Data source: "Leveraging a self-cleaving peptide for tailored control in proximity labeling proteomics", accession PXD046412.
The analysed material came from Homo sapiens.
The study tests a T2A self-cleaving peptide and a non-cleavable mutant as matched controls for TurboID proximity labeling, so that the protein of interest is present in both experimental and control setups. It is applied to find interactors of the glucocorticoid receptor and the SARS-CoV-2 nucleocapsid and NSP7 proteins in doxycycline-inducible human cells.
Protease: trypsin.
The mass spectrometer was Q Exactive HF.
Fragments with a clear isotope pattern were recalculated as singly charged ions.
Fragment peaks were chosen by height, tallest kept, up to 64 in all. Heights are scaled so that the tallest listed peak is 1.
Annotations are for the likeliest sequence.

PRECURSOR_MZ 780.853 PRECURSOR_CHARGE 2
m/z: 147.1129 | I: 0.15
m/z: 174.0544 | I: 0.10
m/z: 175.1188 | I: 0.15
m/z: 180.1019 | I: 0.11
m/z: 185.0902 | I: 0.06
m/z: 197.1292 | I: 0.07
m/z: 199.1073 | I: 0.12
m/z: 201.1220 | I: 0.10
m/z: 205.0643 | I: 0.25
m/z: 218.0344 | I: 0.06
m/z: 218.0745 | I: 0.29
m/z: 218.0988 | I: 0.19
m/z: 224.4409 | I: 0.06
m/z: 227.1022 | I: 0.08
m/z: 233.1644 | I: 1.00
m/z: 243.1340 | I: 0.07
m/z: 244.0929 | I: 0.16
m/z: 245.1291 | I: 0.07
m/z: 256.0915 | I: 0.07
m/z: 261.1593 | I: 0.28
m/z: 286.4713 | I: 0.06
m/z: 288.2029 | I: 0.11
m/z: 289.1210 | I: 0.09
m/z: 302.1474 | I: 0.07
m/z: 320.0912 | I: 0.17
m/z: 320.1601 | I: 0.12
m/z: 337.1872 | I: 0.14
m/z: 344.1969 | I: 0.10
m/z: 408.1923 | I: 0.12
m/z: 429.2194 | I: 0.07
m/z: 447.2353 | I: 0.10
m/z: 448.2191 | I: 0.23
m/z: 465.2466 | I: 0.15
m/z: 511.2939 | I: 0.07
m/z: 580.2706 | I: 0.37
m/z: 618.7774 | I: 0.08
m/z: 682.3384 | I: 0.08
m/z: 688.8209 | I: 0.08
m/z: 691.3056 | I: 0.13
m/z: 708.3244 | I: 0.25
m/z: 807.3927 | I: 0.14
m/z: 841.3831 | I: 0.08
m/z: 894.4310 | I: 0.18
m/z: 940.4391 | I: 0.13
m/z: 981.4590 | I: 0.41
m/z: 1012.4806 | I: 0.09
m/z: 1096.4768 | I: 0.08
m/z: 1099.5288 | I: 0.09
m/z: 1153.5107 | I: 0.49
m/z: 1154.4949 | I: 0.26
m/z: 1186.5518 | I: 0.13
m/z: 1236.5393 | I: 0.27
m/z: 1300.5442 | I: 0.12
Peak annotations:
- y1, 147.1129
- int. M[Oxidation]G, 205.0643
- a2, 233.1644
- int. QD, 244.0929
- b2, 261.1593
- int. M[Oxidation]GD, 320.0912
- y2-NH3, 320.1601
- y2, 337.1872
- b3-CH4SO, 344.1969
- b3, 408.1923
- y3-H2O, 447.2353
- y3-NH3, 448.2191
- y3, 465.2466
- y4, 580.2706
- y5-NH3, 691.3056
- y5, 708.3244
- y6, 807.3927
- y7, 894.4310
- y8, 981.4590
- y10, 1153.5107
- y11-CH4SO, 1236.5393
- y11, 1300.5442
Peptide candidates:
1. FIM[Oxidation]GDSSVQDQW[Trp->Kynurenin]K - 0.90
Modifications: oxidation on M3 and oxidation to kynurenine on W12
Formula: C67H101N17O24S
Monoisotopic mass: 1559.6926 Da
Intensity explained: 63%
Backbone bonds with an ion: 10 of 12
Protein: Tyrosine-protein phosphatase non-receptor type 1 (PTPN1, P18031)
Observed mass: 1559.691 Da
Residues whose order the peaks leave open: F1-I2, G4-D5